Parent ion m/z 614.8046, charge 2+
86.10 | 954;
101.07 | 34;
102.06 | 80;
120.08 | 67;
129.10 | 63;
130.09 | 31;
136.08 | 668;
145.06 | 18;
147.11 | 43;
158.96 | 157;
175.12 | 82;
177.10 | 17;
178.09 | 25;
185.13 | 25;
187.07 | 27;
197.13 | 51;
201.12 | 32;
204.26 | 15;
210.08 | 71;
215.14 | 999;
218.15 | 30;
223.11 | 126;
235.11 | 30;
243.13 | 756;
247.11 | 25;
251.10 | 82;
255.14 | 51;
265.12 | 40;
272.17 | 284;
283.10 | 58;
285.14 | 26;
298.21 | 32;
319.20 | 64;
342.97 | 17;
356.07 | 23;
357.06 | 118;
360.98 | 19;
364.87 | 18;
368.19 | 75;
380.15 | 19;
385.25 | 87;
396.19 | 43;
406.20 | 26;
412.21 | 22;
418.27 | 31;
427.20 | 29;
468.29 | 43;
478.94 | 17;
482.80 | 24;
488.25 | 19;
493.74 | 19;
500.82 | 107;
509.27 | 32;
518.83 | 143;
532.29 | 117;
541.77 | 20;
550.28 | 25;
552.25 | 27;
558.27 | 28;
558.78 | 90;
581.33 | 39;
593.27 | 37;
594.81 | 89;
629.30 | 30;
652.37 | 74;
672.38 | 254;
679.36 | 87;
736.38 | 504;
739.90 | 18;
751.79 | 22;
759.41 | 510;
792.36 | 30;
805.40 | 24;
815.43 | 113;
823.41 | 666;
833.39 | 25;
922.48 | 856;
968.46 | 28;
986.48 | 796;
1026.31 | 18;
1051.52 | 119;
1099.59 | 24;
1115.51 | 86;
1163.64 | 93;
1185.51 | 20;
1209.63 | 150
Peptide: LEYSGFM[Oxidation]IPR
How sure: confident, 99%
Modifications: oxidation on M7 | Theoretical neutral mass: 1227.5958 Da | Precursor mass error: -0.9 ppm | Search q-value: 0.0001 | Protein match: Putative glycosyltransferase (NCAV_0102, A0A2K5ANU1) | Neutral mass: 1227.595 Da
Fragment annotation: 86.10 [L/I immonium]; 102.06 [E immonium]; 120.08 [F immonium]; 136.08 [Y immonium]; 145.06 [internal SG]; 175.12 [y1]; 215.14 [a2]; 223.11 [internal YS-CO]; 243.13 [b2]; 251.10 [internal YS]; 255.14 [y2-NH3]; 272.17 [y2]; 380.15 [internal EYS]; 385.25 [y3]; 406.20 [b3]; 412.21 [y7(2+)]; 468.29 [y4-CH4SO]; 493.74 [y8(2+)]; 532.29 [y4]; 558.27 [y9(2+)]; 672.38 [y6-CH4SO]; 679.36 [y5]; 736.38 [y6]; 759.41 [y7-CH4SO]; 805.40 [y7-H2O]; 823.41 [y7]; 922.48 [y8-CH4SO]; 968.46 [y8-H2O]; 986.48 [y8]; 1051.52 [y9-CH4SO]; 1115.51 [y9]

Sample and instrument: Sample organism: Candidatus Nitrosocaldus cavascurensis. Recorded for this sample: material: cell membrane fraction; medium: freshwater medium with 1 mM ammonium chloride and 1 mM pyruvate; setting: bioreactor batch culture at 68 °C, pH 7.0; extract: n-dodecyl-beta-D-maltoside solubilized membrane proteins, blue-native PAGE gel bands. enzyme=trypsin. Recorded on Q Exactive HF. Fragment peaks have been charge-reduced to 1+ wherever their charge could be determined.